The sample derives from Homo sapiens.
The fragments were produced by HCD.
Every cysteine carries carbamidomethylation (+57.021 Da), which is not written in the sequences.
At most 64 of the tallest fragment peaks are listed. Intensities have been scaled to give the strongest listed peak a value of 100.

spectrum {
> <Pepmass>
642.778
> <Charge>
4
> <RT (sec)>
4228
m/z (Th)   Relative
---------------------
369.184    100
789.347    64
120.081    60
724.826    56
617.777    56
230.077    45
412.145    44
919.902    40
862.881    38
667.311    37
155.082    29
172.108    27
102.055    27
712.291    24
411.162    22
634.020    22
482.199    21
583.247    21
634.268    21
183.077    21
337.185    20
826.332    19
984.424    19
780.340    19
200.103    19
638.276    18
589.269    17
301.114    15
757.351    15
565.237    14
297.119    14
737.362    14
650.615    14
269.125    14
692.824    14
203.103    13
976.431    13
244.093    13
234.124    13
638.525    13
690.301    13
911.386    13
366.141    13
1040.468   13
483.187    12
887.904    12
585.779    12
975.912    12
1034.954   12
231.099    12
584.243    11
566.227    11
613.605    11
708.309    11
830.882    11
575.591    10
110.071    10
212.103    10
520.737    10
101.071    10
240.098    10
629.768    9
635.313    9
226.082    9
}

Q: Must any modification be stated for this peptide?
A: Yes (oxidation on M22).

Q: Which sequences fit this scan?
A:
  QAGGDATENFEDVGHSTDAREM(ox)SK | 99%

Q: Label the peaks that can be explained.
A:
ion	m/z
y6(2+)	369.184
y14(2+)	789.347
imm(F)	120.081
y13(2+)	724.826
y11(2+)	617.777
int GGD	230.077
b5-17	412.145
y16(2+)	919.902
y15(2+)	862.881
y12(2+)	667.311
a2	172.108
imm(E)	102.055
b8-18	712.291
b5-18	411.162
b6-18	482.199
b7-18	583.247
b2-17	183.077
y6-64(2+)	337.185
b9-18	826.332
y17(2+)	984.424
y14-18(2+)	780.340
b2	200.103
prec-18(4+)	638.276
y10(2+)	589.269
int AGGD	301.114
y14-64(2+)	757.351
b4-17	297.119
y6	737.362
y13-64(2+)	692.824
int TE-28	203.103
int EN	244.093
prec-17(4+)	638.525
y18(3+)	690.301
y16-17(2+)	911.386
y9	1040.468
b6-17	483.187
y16-64(2+)	887.904
y11-64(2+)	585.779
y17-17(2+)	975.912
y18(2+)	1034.954
int TE	231.099
y16(3+)	613.605
y15-64(2+)	830.882
y15(3+)	575.591
imm(H)	110.071
y9(2+)	520.737
a1	101.071
b3-17	240.098
y12-64(2+)	635.313
int EN-18	226.082

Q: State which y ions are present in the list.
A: y6, y9, y10, y11, y12, y13, y14, y15, y16, y17 and y18.